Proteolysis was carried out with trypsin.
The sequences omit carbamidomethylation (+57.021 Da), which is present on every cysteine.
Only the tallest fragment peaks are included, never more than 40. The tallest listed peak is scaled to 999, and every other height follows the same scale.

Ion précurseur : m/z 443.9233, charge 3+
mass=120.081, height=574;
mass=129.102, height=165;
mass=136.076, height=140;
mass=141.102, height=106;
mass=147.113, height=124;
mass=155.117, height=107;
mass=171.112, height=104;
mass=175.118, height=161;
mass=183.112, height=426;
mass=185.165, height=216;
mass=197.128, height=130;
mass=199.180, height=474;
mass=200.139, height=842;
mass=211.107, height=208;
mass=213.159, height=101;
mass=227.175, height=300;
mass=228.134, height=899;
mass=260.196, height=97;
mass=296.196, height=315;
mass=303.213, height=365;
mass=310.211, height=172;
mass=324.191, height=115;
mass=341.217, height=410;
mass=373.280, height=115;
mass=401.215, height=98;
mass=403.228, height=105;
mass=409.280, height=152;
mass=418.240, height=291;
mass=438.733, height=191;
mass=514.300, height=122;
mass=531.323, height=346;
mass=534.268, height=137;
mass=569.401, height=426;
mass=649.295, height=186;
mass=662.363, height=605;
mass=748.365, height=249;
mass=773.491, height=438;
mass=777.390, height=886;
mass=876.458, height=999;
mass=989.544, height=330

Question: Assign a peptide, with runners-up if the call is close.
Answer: INLIVDMIDRK, probability 0.99

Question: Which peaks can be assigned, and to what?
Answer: y1-H2O (129.102), y1 (147.113), int IV-CO (185.165), int LI-CO (199.180), a2 (200.139), b2-NH3 (211.107), int IV (213.159), int LI (227.175), b2 (228.134), y2 (303.213), b3-NH3 (324.191), b3 (341.217), y3-NH3 (401.215), y3 (418.240), y7^2+ (438.733), y4-NH3 (514.300), y4 (531.323), y5 (662.363), y6 (777.390), y7 (876.458), y8 (989.544)

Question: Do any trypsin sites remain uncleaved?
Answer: Cleavage was missed after R10, for a total of 1.